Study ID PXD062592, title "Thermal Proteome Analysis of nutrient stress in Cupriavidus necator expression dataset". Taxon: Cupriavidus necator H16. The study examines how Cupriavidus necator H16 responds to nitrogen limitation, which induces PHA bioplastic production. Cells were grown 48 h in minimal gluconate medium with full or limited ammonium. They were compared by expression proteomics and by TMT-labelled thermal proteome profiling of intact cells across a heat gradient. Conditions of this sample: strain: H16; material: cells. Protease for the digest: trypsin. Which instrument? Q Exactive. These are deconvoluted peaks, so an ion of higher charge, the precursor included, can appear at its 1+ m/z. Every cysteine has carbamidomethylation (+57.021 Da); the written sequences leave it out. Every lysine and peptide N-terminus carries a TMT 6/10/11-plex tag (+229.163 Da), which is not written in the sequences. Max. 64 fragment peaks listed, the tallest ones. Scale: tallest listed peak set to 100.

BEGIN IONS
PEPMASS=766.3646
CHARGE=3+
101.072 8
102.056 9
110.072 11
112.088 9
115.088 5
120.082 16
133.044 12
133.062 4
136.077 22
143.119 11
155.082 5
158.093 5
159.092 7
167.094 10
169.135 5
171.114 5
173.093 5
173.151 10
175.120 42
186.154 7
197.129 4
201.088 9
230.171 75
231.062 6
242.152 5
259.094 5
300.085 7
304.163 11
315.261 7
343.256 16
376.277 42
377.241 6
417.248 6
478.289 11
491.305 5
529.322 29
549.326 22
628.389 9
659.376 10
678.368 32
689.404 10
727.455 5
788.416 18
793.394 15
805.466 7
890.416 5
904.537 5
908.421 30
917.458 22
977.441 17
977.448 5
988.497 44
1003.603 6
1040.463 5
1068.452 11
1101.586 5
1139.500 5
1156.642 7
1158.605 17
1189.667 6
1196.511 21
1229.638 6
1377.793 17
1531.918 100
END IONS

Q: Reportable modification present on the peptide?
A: Modifications to report: none.

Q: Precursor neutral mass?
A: A neutral mass of 2296.072 Da follows from (m/z − 1.00728) × 3.

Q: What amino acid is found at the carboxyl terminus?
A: Residue: arginine (R).

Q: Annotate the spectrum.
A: imm E (102.06); imm R-NH3 (112.09); imm F (120.08); imm C(cam) (133.04); y1-NH3 (158.09); y1 (175.12); intact tag (230.17); AGL internal (242.15); y2 (304.16); b1 (377.24); y3 (417.25); b2 (478.29); b3 (549.33); y5 (659.38); b4 (678.37); y6 (788.42); b5 (793.39); b6-H2O (890.42); b6 (908.42); y7 (917.46); y8 (988.50); a7 (1040.46); b7 (1068.45); y9 (1101.59); b8 (1139.50); y10 (1158.61); b9 (1196.51); y11 (1229.64)

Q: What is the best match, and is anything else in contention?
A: FTAEDDCAGLAEEELLER (near certain, 99%)

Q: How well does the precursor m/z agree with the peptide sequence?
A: The calculated m/z equals 766.3650; accordingly, the error equals -0.5 ppm.

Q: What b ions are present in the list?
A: b1, b2, b3, b4, b5, b6, b7, b8 and b9.

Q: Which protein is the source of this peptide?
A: Metalloprotease PmbA (pmbA, Q0K887), residues 103 to 120.

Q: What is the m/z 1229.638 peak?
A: What appears at m/z 1229.638 is y11, namely the last 11 residues (AGLAEEELLER), charge 1+.